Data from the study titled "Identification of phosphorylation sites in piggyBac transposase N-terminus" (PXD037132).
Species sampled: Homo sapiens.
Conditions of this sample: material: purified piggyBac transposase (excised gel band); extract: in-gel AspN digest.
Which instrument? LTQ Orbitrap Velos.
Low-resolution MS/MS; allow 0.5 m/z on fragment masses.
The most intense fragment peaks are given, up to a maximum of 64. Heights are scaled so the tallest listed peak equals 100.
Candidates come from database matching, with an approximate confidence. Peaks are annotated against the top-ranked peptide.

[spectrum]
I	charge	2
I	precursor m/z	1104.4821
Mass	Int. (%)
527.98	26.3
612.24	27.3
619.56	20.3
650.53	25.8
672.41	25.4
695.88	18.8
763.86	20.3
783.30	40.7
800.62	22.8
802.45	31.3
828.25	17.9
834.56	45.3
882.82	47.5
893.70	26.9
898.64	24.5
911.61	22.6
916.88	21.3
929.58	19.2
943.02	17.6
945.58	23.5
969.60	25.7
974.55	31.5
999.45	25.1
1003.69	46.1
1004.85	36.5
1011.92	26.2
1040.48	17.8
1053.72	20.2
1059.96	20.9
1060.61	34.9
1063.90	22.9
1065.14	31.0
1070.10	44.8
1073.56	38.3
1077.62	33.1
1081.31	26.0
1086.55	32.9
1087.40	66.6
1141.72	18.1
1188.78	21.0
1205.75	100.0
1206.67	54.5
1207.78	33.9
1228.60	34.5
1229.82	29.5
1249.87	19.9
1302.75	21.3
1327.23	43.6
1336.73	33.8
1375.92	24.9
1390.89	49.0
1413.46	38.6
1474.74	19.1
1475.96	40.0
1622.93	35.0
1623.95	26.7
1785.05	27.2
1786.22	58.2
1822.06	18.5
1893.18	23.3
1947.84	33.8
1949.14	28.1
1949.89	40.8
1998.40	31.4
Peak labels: 1205.75 is y9, 1390.89 is y11, 695.88 is y11++, 1822.06 is y15, 911.61 is y15++, 1011.92 is y17++, 1003.69 is b10, 1228.60 is b12, 1375.92 is b13, 1785.05 is b16, 1947.84 is b17, 1188.78 is y9-NH3, 800.62 is b8-H2O, 1474.74 is b14 or y12-NH3, 1004.85 is b10 isotope, 1206.67 is y9 isotope
Peptide call: DASINESTGKPQM(ox)VM(ox)YYNQ
Probability correct: 99%
Alternative assignments: none close
Modifications: oxidation on M13 and oxidation on M15 | Formula: C92H142N24O35S2 | Theoretical neutral mass: 2206.9511 Da | Precursor error: -0.7 ppm | Explained intensity: 28% | Bond coverage: 8 of 18